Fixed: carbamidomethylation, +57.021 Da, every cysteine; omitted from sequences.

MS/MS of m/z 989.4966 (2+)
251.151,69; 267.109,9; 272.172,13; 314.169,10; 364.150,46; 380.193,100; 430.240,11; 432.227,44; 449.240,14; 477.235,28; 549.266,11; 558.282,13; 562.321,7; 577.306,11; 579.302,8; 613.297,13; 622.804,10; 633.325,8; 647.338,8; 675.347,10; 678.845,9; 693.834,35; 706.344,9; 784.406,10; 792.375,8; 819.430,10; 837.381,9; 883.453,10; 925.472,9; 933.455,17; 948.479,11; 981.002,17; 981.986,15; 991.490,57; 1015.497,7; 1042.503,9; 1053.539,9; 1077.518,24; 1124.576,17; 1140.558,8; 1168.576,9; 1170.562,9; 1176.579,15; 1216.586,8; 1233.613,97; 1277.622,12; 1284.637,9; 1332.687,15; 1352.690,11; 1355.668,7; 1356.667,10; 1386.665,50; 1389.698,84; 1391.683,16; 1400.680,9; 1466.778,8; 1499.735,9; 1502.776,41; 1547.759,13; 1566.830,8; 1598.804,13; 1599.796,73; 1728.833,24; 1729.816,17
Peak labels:
432.227 y4
579.302 y5 +F
1170.562 y10
1598.804 y14
251.151 b2 +IH
380.193 b3 +E
633.325 y11-18^2
Assignment: IHEPFALEYDLAFPGMK
Estimated confidence: 90%
Mods: none | Molecular formula: C94H136N20O25S | Share of listed intensity explained: 19% | Bonds covered: 5 of 16 | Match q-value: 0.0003 | Neutral mass: 1976.979 Da | Residues the ladder does not order: I1-H2, P4-L7, E8-A12, P14-K17

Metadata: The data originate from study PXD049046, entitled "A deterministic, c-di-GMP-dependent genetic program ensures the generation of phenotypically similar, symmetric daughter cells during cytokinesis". The sample analysed here came from Myxococcus xanthus. The sample: material: cells; treatment: biotin 100 µM and cephalexin 35 µg/ml; time: 4 h; medium: 1% CTT liquid medium; extract: streptavidin enrichment of biotinylated proteins, on-bead tryptic digest. Proteins were digested with trypsin. The instrument in this experiment was Orbitrap Exploris 480; ions were fragmented by HCD.